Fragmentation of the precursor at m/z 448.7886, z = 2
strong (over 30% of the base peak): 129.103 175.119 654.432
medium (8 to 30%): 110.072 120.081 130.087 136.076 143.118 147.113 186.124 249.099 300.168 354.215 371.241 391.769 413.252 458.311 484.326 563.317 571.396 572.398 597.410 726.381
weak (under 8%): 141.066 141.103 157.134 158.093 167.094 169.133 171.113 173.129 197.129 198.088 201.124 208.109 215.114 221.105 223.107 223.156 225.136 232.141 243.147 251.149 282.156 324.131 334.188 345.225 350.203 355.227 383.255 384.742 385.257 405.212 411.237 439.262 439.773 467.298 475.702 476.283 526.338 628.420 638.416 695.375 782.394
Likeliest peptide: GGKGLLPVR
Chance of being right: 0.99
Explained intensity: 50%
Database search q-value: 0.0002
Residues whose order the peaks leave open: P7-V8
Labelled peaks: 143.118 (internal GL-CO) | 158.093 (y1-NH3) | 169.133 (internal PV-CO) | 171.113 (internal GL) | 175.119 (y1) | 186.124 (internal GK) | 197.129 (internal PV) | 225.136 (b3-H2O) | 243.147 (b3) | 282.156 (b4-H2O) | 300.168 (b4) | 354.215 (y3-NH3) | 371.241 (y3) | 383.255 (y7-NH3(2+)) | 385.257 (a5) | 391.769 (y7(2+)) | 413.252 (b5) | 467.298 (y4-NH3) | 484.326 (y4) | 526.338 (b6) | 597.410 (y5) | 654.432 (y6)

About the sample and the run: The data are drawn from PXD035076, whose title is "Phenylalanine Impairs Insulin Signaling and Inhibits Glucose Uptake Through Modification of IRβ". Source organism: Homo sapiens. Sample conditions: strain: HepG2; material: cells; genotype: ectopic expression of FLAG-tagged insulin receptor; extract: anti-FLAG immunoprecipitation of insulin receptor, on-bead trypsin digest. Digestion enzyme: trypsin. The peptide ions were fragmented by HCD; the mass spectrometer was Orbitrap Fusion Lumos.